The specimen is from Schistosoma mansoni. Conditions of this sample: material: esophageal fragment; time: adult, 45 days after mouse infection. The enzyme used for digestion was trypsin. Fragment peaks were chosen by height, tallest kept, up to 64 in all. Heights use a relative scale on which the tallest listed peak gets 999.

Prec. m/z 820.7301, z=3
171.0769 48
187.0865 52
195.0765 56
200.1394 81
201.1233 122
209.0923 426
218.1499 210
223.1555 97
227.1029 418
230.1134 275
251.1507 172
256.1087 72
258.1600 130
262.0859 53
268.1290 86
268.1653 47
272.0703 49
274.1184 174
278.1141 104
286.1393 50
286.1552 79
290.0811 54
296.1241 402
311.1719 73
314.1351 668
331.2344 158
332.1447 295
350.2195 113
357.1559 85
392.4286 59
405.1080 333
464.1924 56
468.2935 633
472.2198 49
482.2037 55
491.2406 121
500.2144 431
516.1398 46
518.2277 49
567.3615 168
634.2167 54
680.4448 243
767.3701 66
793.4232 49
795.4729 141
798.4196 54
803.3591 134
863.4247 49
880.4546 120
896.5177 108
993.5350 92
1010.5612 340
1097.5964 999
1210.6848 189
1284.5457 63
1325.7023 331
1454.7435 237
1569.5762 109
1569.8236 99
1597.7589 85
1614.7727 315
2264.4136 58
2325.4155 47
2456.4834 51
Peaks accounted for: 218.1499 y2 | 331.2344 y3 | 468.2935 y4 | 567.3615 y5 | 680.4448 y6 | 795.4729 y7 | 896.5177 y8 | 1010.5612 y9 | 1097.5964 y10 | 1210.6848 y11 | 1325.7023 y12 | 1454.7435 y13 | 1614.7727 y14 | 332.1447 b3 | 518.2277 b4 | 200.1394 y2-H2O | 201.1233 y2-NH3 | 993.5350 y9-NH3 | 1597.7589 y14-NH3 | 227.1029 b2-H2O | 314.1351 b3-H2O | 500.2144 b4-H2O | 223.1555 int. HI-CO | 230.1134 int. TQ | 251.1507 int. HI | 256.1087 int. SW-H2O | 258.1600 int. WV-CO | 262.0859 int. C(cam)E-CO | 272.0703 int. C(cam)E-H2O | 274.1184 int. SW | 286.1552 int. WV | 290.0811 int. C(cam)E | 350.2195 int. LVH | 405.1080 int. C(cam)ED
Call: (ac)-TTSWVTQC(cam)EDLSNTDLVHIAK (almost certain)
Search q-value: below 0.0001
Protein: 14-3-3 protein, putative (G4LUI7)
Measured neutral mass: 2459.168 Da
Order not fixed by the main ion series: T1-S3, V5-Q7, A20-K21